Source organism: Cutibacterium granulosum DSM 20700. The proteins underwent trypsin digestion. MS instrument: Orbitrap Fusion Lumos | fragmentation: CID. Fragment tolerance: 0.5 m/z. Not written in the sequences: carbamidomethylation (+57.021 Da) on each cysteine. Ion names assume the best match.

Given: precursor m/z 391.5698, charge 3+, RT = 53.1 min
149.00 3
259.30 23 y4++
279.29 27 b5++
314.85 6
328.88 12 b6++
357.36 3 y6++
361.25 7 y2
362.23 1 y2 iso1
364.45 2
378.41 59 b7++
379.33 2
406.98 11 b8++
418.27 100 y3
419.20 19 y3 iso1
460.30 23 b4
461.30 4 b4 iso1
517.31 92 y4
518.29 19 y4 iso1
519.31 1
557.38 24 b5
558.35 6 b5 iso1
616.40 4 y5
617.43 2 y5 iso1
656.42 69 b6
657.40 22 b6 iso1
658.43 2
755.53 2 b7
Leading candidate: KFALPVVGWR
Posterior probability: 0.99
Mods: none; Molecular formula: C58H89N15O11; Calculated mass: 1171.6866 Da; Explained intensity: 97%; Backbone bonds with an ion: 5 of 9; Precursor neutral mass: 1171.688 Da